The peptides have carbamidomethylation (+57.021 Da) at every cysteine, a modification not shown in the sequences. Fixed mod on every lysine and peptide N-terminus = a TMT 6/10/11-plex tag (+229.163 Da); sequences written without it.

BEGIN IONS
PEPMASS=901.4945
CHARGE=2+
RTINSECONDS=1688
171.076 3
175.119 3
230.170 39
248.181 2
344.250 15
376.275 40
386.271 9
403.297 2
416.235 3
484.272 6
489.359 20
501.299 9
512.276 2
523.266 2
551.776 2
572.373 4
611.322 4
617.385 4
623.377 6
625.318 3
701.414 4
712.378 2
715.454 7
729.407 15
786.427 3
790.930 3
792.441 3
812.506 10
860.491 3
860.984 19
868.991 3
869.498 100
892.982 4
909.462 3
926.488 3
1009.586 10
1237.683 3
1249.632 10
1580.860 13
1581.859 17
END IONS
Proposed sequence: RDVEGM[Oxidation]GPPEIK
How sure: 0.99
Modified residues: oxidation on M6; Monoisotopic mass: 1800.9810 Da; Mass error: -3.6 ppm; Matched intensity: 72%; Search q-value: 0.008; Source protein: Ryanodine receptor 1 (Ryr1, E9PZQ0); Location: 330-341; Protein's organism: Mus musculus; Observed mass: 1800.974 Da; Order taken from the database: V3-E4, M6-G7, P9-E10
Assigned peaks: 230.170 = tag ion, 376.275 = y1, 386.271 = b1, 484.272 = b2-NH3, 489.359 = y2, 501.299 = b2, 572.373 = a3, 701.414 = a4, 712.378 = b4-NH3, 715.454 = y4, 729.407 = b4, 786.427 = b5, 812.506 = y5, 869.498 = precursor-CH4SO^2, 892.982 = precursor-NH3^2, 926.488 = b7-CH4SO, 1009.586 = y8-CH4SO, 1249.632 = b10-CH4SO

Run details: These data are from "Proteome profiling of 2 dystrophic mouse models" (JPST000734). Sample from Mus musculus. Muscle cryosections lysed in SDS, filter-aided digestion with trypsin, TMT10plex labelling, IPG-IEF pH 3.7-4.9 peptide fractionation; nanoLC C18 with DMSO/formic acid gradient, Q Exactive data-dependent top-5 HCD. Sample conditions: strain: C57BL/6 background; material: tibialis anterior muscle; health: mixed: healthy and Duchenne muscular dystrophy models; multiplexed genotypes: wild type, mdx, mdx52 (3 mice each); fraction: IEF fraction 58. Protein cleavage by trypsin. The instrument was Q Exactive, and the fragmentation method was HCD.